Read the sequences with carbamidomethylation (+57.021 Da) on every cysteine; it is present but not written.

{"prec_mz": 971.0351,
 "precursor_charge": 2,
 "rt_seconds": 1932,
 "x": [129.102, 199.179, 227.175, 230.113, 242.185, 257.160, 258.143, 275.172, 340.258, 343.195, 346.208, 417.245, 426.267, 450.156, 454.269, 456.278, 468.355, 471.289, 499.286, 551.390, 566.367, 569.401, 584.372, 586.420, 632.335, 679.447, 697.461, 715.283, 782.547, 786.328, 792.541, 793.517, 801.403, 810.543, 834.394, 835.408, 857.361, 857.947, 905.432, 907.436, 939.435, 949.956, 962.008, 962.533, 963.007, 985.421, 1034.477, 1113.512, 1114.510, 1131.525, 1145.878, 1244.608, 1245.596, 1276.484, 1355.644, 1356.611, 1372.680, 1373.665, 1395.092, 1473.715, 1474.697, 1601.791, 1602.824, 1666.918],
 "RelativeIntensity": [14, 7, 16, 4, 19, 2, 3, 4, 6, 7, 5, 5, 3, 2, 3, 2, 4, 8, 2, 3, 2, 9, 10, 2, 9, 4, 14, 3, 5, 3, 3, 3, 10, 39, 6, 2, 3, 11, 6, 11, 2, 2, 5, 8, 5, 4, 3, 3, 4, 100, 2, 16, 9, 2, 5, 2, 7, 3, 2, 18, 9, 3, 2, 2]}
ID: LILKTQIPEASDSQAAQK
Est. probability: 99%
Precursor error: -1.1 ppm
Bonds covered: 13 of 17
Residues the ladder does not order: S11-D12, S13-Q14, Q17-K18
Ion assignments:
y1-H2O: 129.102
a2: 199.179
b2: 227.175
internal TQ: 230.113
internal LK: 242.185
y2-H2O: 257.160
y2-NH3: 258.143
y2: 275.172
b3: 340.258
internal TQI: 343.195
y3: 346.208
y4: 417.245
b4: 468.355
internal LKTQ: 471.289
b5-H2O: 551.390
b5: 569.401
y6: 632.335
b6-H2O: 679.447
b6: 697.461
a7: 782.547
b7-H2O: 792.541
b7-NH3: 793.517
y15^2: 801.403
b7: 810.543
y8: 834.394
y16^2: 857.947
y9: 905.432
prec-NH3^2: 962.533
y10: 1034.477
y11-H2O: 1113.512
y11-NH3: 1114.510
y11: 1131.525
y12: 1244.608
y13-NH3: 1355.644
y13: 1372.680
y14: 1473.715
y15: 1601.791

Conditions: Precursors were fragmented using HCD. Material: synthetic peptides.